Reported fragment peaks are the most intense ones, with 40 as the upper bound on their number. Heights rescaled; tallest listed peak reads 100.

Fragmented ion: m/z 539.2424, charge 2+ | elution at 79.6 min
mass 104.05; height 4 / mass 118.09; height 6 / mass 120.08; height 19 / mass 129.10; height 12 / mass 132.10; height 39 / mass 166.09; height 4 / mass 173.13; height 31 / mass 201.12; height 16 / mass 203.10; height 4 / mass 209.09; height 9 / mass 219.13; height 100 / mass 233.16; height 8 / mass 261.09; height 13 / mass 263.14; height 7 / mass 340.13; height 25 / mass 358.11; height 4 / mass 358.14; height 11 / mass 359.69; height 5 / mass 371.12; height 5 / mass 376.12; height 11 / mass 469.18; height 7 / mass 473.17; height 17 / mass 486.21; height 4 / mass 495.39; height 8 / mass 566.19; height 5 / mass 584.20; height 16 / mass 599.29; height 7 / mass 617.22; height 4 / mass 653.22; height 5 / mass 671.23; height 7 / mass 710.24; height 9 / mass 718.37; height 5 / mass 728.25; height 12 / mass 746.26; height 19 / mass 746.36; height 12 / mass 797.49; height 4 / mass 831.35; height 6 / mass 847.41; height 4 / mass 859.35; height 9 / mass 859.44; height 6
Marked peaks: 132.10 is y1 +L | 219.13 is y2 +S | 358.14 is b3 +EPM | 746.26 is b7 | 859.35 is b8 +I | 201.12 is y2-H2O | 209.09 is b2-H2O | 340.13 is b3-H2O | 469.18 is b4-H2O | 584.20 is b5-H2O | 671.23 is b6-H2O | 728.25 is b7-H2O | 831.35 is a8 | 261.09 is ME internal | 358.11 is MED-H2O internal | 376.12 is MED internal | 473.17 is PMED internal | 617.22 is PMEDSG internal | 104.05 is immonium M
Peptide: EPMEDSGISL (highly likely)
Molecular formula: C44H72N10O19S; Mass error: +0.6 ppm; Matched intensity: 66%; Bonds covered: 4 of 9; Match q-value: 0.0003; Measured neutral mass: 1076.470 Da

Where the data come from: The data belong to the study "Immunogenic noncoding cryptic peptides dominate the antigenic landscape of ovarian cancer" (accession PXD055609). In terms of species, the sample is from Homo sapiens. Sample details: clinical group: metastatic ovarian cancer; extract: HLA class I immunopeptidome. Sample preparation did not include digestion with a protease. Instrument = Orbitrap Eclipse; fragmentation = HCD.